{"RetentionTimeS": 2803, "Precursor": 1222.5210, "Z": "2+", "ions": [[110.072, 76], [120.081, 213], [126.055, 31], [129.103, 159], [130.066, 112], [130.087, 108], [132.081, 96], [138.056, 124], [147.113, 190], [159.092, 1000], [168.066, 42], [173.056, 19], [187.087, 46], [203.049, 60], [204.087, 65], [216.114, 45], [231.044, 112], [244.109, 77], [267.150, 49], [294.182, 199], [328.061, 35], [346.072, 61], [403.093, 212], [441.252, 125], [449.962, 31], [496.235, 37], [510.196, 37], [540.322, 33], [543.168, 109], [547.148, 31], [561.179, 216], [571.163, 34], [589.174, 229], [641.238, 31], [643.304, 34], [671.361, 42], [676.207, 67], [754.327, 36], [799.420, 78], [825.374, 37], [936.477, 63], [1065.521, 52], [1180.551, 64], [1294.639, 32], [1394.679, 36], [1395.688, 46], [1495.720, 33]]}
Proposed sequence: C[Pyro-carbamidomethyl]SDGWSSDATTLDEHGAMVFFK 75%
Measured neutral mass: 2443.027 Da
Ion assignments:
110.072  H immonium
120.081  F immonium
129.103  y1-H2O+
130.087  y1-NH3+
147.113  y1+
159.092  W immonium
173.056  int(DG)
203.049  a2+
216.114  int(GW-CO)
231.044  b2+
244.109  int(GW)
294.182  y2+
328.061  b3-H2O+
346.072  b3+
403.093  b4+
441.252  y3+
540.322  y4+
561.179  a5+
571.163  b5-H2O+
589.174  b5+
671.361  y5+
676.207  b6+
799.420  y7+
936.477  y8+
1065.521  y9+
1180.551  y10+
1394.679  y12+
1395.688  y12+ iso1
1495.720  y13+

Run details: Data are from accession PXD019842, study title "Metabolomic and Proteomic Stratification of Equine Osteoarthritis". Organism(s): Equus caballus. Recorded for this sample: material: synovial fluid; extract: native (no depletion). The proteins were cleaved with trypsin. Mass spectrometer: Q Exactive.